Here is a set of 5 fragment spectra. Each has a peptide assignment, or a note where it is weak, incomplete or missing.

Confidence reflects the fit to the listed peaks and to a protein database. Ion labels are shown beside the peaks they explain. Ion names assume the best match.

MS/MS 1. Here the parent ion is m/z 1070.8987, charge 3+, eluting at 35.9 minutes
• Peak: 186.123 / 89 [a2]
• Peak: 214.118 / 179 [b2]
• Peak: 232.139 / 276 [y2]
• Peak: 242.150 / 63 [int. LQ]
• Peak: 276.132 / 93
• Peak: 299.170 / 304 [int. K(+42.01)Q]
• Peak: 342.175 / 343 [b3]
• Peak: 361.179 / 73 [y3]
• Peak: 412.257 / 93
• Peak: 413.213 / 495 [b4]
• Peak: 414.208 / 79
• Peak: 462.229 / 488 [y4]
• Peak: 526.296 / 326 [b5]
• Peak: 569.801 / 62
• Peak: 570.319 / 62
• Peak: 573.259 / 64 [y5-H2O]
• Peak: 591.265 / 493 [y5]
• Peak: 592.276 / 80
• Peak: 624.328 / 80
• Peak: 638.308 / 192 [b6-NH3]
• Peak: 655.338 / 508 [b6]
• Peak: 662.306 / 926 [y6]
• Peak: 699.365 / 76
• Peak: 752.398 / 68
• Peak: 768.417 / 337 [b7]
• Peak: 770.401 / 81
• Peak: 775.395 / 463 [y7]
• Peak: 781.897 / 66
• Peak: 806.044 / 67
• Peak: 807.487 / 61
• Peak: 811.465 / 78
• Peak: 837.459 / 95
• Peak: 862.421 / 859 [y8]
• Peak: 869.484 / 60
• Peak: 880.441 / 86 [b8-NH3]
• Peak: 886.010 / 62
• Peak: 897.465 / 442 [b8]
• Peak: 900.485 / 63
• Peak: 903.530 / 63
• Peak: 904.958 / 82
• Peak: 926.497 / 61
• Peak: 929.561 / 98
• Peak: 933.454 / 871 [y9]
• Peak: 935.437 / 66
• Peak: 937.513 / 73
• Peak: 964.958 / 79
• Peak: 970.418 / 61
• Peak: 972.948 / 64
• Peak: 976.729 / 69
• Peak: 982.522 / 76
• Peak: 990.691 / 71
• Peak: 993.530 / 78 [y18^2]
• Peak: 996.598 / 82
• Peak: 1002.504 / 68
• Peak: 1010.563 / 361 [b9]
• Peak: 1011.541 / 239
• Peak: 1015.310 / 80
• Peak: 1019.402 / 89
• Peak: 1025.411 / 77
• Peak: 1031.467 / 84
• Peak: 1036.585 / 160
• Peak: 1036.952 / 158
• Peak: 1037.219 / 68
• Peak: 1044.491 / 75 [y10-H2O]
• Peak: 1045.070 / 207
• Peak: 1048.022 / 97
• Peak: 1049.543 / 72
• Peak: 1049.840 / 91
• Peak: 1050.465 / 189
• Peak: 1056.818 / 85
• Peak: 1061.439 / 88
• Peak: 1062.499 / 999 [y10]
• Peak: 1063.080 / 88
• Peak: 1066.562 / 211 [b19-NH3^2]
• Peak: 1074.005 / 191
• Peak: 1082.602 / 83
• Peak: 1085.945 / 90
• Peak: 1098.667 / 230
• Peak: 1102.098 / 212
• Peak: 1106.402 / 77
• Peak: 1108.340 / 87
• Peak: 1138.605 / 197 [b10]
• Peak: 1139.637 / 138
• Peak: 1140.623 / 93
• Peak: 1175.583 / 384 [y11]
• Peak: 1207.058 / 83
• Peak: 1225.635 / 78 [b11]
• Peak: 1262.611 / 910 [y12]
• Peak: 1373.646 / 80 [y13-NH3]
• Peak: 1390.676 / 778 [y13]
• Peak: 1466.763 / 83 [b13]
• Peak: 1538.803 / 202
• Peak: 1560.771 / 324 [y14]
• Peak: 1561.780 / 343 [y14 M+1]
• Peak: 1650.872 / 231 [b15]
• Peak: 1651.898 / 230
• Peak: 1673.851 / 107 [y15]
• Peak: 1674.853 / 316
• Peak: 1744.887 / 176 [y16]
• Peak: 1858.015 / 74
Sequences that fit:
#1 NVQALEIELQSQLALK(+42.01)QSLEASLAETEGR 99%
Calculated monoisotopic mass: 3209.6780 Da | Precursor error: -1.1 ppm | Matched intensity: 68% | Protein's organism: Homo sapiens

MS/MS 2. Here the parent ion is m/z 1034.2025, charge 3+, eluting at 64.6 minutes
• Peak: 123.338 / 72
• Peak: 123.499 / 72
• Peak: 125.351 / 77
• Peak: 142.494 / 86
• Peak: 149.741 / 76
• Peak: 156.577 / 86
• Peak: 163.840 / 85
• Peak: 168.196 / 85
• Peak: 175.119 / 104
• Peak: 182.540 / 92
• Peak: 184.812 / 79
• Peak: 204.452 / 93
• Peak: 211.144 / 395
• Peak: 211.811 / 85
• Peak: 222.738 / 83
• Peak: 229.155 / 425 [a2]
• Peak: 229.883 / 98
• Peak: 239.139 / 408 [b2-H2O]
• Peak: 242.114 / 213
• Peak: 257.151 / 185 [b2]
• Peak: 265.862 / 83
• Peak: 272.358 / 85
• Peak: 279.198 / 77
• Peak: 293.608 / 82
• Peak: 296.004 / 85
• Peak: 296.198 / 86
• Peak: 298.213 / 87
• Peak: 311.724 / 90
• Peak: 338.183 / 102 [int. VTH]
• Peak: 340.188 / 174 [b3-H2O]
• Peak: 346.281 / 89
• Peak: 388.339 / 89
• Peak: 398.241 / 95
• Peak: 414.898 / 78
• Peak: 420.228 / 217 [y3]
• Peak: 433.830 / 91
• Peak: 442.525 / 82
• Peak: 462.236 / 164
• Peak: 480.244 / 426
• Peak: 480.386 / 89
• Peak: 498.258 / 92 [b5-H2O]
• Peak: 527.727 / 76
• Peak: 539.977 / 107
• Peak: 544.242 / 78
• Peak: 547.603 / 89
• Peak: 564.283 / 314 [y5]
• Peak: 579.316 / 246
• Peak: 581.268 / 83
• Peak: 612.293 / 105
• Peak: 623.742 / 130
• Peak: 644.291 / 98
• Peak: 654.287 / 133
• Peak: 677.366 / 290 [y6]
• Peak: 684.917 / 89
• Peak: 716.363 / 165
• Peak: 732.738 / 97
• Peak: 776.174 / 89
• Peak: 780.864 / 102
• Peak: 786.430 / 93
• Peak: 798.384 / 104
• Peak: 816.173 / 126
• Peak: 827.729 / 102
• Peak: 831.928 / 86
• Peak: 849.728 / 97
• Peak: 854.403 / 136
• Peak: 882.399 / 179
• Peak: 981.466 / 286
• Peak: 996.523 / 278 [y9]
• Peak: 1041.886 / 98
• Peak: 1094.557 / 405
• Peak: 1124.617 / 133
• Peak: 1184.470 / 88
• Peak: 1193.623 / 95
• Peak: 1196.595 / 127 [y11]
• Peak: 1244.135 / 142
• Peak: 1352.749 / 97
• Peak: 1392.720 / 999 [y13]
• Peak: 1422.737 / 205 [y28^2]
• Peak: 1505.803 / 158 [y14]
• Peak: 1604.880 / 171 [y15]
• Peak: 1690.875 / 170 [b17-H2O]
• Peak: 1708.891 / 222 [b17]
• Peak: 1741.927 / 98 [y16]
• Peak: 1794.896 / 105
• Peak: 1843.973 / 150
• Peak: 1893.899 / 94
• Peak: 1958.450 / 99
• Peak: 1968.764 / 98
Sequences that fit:
#1 (+42.01)-TLTGTVIDSGDGVTHVIPVAEGYVIGSC(+57.02)IK 90%
Calculated monoisotopic mass: 3099.5798 Da | Precursor error: +1.9 ppm | Matched intensity: 36% | Protein's organism: Homo sapiens

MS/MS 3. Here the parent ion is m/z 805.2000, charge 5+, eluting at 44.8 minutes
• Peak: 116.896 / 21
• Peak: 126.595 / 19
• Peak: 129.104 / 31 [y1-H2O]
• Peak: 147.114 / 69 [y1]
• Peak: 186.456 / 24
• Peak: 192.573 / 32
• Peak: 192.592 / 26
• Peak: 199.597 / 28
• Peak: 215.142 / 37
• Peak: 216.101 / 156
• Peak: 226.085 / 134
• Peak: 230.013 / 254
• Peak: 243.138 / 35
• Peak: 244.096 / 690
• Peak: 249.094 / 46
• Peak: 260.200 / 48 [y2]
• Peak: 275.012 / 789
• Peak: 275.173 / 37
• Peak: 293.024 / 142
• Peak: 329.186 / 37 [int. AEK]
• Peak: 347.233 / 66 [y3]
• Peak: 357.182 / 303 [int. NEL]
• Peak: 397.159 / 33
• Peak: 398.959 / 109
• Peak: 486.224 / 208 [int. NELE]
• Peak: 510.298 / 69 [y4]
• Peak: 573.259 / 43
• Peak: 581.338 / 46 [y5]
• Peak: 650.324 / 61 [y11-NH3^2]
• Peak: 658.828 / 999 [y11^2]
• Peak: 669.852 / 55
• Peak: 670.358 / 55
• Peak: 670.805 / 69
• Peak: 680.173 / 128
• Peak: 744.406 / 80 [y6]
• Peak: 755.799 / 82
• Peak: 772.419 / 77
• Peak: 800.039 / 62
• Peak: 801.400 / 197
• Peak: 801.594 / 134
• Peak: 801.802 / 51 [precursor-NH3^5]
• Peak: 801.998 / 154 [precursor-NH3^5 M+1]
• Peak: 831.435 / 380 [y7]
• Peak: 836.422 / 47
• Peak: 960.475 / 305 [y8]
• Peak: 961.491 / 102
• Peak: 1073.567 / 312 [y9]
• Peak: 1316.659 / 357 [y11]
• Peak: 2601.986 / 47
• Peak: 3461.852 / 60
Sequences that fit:
#1 (+43.01)-M(+15.99)VNDAEKFAEEDKKLKERIDTRNELESYAYSLK 90%
Calculated monoisotopic mass: 4020.9739 Da | Precursor error: -2.5 ppm | Matched intensity: 49% | Protein's organism: Homo sapiens

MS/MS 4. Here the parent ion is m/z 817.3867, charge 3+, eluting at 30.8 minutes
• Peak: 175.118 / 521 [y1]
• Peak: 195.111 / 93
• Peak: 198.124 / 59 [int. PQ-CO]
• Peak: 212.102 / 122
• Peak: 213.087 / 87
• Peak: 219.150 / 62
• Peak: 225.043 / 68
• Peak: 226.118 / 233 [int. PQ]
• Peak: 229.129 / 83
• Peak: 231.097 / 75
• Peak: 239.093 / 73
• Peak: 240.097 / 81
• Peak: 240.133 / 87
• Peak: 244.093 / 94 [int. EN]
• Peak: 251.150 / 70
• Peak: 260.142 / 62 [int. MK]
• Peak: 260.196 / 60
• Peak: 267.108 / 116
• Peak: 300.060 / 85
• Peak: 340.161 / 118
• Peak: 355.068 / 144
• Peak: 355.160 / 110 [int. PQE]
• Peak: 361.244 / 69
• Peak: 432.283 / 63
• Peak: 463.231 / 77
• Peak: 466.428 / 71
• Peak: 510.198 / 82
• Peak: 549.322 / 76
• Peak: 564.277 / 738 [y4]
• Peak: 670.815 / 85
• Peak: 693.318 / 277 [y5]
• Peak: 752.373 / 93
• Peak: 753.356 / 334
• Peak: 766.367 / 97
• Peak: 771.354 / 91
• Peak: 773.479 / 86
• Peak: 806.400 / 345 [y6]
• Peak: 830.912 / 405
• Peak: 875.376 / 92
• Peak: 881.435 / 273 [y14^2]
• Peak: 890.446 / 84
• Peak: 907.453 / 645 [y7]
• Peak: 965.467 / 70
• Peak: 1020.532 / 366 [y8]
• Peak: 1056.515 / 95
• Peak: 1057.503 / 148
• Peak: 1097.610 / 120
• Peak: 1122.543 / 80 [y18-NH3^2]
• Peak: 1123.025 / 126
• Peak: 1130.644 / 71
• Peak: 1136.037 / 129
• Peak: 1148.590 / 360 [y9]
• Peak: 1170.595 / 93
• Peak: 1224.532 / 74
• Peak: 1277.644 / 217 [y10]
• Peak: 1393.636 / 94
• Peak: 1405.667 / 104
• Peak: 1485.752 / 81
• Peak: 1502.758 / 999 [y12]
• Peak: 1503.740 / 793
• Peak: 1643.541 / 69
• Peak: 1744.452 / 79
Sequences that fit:
#1 (+42.01)-M(+15.99)QQENMKPQEQLTLEPYER 75%
#2 (+42.01)-MQQENM(+15.99)KPQEQLTLEPYER 15%
Protein's organism: Homo sapiens

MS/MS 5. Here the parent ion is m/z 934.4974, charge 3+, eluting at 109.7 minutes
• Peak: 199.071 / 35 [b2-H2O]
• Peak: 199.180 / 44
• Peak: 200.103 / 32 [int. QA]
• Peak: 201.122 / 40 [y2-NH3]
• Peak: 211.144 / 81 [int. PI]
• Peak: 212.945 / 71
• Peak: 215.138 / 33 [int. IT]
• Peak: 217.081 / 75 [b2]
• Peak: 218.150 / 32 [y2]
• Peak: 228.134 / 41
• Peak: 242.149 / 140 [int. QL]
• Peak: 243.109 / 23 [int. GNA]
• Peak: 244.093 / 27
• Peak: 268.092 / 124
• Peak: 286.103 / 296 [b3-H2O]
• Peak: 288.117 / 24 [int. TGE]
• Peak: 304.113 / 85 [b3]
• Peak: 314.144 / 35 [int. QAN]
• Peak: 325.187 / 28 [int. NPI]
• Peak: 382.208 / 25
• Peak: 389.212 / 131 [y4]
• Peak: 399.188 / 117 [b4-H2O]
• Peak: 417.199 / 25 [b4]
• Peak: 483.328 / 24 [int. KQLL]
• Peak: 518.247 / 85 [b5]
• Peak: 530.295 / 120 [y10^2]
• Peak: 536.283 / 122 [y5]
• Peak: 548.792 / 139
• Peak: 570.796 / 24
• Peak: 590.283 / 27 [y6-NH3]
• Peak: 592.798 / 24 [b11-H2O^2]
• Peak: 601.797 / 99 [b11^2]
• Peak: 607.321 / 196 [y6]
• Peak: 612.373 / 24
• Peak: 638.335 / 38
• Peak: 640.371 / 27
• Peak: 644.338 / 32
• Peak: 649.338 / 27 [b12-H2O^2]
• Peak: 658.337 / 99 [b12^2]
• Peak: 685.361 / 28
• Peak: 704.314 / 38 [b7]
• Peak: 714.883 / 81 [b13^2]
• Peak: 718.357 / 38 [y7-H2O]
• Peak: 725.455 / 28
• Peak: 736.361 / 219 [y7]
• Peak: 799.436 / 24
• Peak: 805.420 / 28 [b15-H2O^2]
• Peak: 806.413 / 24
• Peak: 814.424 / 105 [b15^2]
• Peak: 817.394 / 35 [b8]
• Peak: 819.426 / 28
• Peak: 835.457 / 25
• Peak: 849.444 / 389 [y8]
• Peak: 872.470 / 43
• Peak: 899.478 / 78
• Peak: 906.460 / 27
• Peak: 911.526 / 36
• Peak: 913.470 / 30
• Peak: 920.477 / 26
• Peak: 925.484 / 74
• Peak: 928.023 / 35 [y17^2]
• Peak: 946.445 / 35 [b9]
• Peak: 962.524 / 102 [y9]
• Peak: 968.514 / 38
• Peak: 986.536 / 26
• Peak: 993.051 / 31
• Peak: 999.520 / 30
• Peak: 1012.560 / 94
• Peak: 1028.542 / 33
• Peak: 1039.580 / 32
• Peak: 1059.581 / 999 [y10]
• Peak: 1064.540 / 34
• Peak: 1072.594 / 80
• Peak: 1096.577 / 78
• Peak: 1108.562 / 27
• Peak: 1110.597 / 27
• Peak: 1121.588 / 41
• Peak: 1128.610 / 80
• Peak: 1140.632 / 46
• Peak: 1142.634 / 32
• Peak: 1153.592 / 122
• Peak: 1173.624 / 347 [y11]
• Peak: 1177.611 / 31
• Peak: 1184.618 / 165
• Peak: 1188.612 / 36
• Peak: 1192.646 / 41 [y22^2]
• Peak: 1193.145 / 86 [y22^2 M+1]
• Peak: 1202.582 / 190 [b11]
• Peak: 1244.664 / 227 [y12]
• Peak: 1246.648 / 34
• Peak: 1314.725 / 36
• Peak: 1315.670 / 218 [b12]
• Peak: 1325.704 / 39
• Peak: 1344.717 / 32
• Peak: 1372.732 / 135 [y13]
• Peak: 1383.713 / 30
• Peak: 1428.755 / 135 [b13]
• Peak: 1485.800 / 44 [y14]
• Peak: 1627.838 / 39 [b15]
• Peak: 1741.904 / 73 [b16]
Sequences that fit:
#1 DTSITGELEKQLLQANPILEAFGNAK with an M+1 precursor 90%
Calculated monoisotopic mass: 2799.4654 Da | Matched intensity: 71% | Protein's organism: Homo sapiens

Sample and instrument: Sampled organism(s): Homo sapiens. Peptides were generated by digestion with trypsin. Fragmentation mode: HCD.